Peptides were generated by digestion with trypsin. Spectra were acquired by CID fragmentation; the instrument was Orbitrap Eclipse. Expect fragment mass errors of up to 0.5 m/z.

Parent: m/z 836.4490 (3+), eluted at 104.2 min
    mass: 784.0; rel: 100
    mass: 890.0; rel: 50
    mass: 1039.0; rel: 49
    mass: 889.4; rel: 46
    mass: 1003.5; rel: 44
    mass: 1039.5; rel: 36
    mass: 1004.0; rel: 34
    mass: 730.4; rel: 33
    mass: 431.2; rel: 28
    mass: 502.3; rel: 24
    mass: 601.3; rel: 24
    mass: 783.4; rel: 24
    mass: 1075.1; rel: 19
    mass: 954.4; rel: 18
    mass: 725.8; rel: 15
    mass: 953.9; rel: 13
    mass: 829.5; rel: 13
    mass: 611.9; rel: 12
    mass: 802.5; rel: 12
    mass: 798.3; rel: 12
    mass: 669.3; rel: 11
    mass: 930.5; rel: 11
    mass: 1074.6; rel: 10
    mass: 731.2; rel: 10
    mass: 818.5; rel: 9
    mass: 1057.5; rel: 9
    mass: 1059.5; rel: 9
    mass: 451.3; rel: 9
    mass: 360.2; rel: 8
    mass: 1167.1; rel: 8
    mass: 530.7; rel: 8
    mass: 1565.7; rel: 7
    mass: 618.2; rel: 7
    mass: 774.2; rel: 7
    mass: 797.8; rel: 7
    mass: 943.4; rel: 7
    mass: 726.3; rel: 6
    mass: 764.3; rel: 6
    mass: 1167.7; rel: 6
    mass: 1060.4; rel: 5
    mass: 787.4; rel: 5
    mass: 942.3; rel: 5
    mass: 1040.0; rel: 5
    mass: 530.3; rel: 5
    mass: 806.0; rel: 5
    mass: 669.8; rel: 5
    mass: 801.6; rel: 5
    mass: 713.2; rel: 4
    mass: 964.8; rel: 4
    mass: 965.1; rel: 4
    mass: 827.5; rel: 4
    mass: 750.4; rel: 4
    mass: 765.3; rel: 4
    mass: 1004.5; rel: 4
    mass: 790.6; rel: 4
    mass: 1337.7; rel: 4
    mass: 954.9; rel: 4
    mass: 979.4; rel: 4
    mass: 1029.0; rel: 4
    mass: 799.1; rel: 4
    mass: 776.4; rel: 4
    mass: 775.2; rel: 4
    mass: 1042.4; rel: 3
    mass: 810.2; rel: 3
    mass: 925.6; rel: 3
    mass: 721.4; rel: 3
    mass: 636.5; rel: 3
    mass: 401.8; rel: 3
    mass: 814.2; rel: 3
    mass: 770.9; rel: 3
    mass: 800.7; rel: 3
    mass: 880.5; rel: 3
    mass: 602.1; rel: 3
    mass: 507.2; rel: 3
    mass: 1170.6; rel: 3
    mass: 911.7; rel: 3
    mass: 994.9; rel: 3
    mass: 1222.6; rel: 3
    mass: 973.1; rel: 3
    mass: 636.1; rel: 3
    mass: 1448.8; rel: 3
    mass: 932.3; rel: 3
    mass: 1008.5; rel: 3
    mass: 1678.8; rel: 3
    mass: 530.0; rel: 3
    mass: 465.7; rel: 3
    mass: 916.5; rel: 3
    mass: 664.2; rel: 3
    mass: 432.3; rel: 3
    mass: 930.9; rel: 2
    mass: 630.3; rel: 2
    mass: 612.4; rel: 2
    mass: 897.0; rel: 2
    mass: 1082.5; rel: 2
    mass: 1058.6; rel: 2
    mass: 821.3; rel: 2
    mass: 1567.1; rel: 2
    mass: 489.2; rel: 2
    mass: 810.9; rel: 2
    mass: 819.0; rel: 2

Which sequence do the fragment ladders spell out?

Given a precursor m/z of 836.4490 and a charge of 3+, the neutral mass equals 2506.325 Da.

The y series goes from the C-terminus, and its starting value is water plus a proton (19.018):
y ion 360.2: +341.2 = a gap (residues unknown)
y ion 431.2: +71.0 = A
y ion 502.3: +71.1 = A
y ion 601.3: +99.0 = V
y ion 730.4: +129.1 = E
y ion 829.5: +99.1 = V
y ion 1057.5: +228.0 = a mass that would fit D + L/I, or E + V, or M + P, or N + N
y ion 1170.6: +113.1 = L/I
y ion 1448.8: +278.2 = a mass that would fit D + Y, or F + M, or M + M(+15.99)
From the last y ion up to MH+: 1058.5 = a gap (residues unknown)

Here is the b series, read from the N-terminus and starting from a proton (1.007):
b2 489.2: +488.2 = a mass that would fit A + L/I, or P + S, after taking off the terminal +304.21
b ion 802.5: +313.3 = a gap (residues unknown)
b ion 930.5: +128.0 = Q
b ion 1059.5: +129.0 = E
b ion 1222.6: +163.1 = Y
b ion 1337.7: +115.1 = D
b ion 1565.7: +228.0 = a mass that would fit D + L/I, or E + V, or M + P, or N + N

From b 1565.7, y 1057.5 and the neutral mass: 114.9 = D
From b 1565.7, y 829.5 and the neutral mass: 113.1 = L/I

Reading, N- to C-terminus: <488.2><313.3>QEYDLDLVEVAA<341.2> (unresolved stretches are given as masses). Mass does not tell L from I, so L stands for either.

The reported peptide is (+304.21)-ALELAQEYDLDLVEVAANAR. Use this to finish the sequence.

- (+304.21)-AL: calculated 488.328, observed 488.2
- ELA: calculated 313.164, observed 313.3
- NAR: calculated 341.181, observed 341.2
The whole peptide comes to 2506.324 Da, against 2506.325 measured.

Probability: 99%
Assigned peaks: 360.2 -> y3, 431.2 -> y4, 502.3 -> y5, 601.3 -> y6, 730.4 -> y7, 829.5 -> y8, 1057.5 -> y10, 1170.6 -> y11, 1448.8 -> y13, 489.2 -> b2, 802.5 -> b5, 930.5 -> b6, 1059.5 -> b7, 1222.6 -> b8, 611.9 -> b8++, 1337.7 -> b9, 725.8 -> b10++, 1565.7 -> b11, 783.4 -> b11++, 890.0 -> b13++, 954.4 -> b14++, 1003.5 -> b15++, 1039.0 -> b16++, 1075.1 -> b17++, 1167.1 -> b19++, 432.3 -> y4 M+1, 602.1 -> y6 M+1, 731.2 -> y7 M+1, 1058.6 -> y10 M+1, 1060.4 -> b7 M+1